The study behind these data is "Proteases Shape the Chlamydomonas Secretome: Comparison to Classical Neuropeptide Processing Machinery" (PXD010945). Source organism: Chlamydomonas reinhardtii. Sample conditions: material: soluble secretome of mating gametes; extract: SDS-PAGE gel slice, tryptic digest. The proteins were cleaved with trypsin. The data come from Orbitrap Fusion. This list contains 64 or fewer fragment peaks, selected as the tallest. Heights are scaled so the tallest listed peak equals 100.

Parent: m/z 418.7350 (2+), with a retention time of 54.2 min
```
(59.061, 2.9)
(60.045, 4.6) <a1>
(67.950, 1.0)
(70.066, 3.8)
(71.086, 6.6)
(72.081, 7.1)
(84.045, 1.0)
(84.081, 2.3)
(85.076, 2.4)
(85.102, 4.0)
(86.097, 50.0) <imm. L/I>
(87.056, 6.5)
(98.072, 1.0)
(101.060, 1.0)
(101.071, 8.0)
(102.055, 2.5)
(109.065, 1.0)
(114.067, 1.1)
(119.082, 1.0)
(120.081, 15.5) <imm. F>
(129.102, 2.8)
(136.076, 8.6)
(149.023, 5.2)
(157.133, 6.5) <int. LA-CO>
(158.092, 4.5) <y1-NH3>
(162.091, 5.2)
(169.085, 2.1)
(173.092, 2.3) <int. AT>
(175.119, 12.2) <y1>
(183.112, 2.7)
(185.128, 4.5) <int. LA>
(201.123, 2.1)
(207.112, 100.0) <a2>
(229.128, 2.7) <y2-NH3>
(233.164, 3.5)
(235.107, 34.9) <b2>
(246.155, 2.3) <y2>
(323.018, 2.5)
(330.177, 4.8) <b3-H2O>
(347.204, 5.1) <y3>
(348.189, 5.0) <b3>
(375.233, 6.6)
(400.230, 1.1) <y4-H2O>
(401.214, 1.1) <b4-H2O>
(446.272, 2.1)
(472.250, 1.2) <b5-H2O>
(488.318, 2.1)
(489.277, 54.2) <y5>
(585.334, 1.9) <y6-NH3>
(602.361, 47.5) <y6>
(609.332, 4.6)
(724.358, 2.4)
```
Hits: {"SFLAATAR": "95%"}
Calculated mass: 835.4552 Da | Protein: Thiamine pyrimidine synthase (CHLRE_07g332450v5, A8IGU4) | Protein's organism: Chlamydomonas reinhardtii | Residues the ladder does not order: S1-F2